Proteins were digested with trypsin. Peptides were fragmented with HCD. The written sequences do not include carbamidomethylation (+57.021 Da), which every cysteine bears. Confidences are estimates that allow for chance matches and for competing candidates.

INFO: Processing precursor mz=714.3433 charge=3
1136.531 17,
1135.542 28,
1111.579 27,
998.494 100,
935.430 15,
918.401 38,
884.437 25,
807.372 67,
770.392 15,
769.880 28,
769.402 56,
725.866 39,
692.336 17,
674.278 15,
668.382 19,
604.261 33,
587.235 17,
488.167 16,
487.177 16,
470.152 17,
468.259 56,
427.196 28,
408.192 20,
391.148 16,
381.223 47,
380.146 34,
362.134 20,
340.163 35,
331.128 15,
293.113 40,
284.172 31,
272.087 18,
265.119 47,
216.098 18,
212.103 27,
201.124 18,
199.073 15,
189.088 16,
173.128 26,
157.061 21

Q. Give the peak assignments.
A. 284.172 (y2+), 381.223 (y3+), 468.259 (y4+), 668.382 (y6+), 884.437 (y8+), 998.494 (y9+), 1111.579 (y10+), 725.866 (y13++), 391.148 (b4+), 604.261 (b6+), 157.061 (b2-H2O+), 272.087 (b3-H2O+), 487.177 (b5-H2O+), 488.167 (b5-NH3+), 587.235 (b6-NH3+), 173.128 (internal-TV-CO), 201.124 (internal-TV), 212.103 (internal-PN), 216.098 (internal-TN), 331.128 (internal-DTN), 340.163 (internal-PNQ), 427.196 (internal-SPNQ)

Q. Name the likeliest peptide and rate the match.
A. SSDTNVSPNQINDTTVSPHK - 99%
Further peaks fit a co-eluting peptide: YESLQDGNICTK (2+), giving 293.113 (b2+), 380.146 (b3+), 408.192 (y3+), 807.372 (y7+), 935.430 (y8+), 1135.542 (y10+)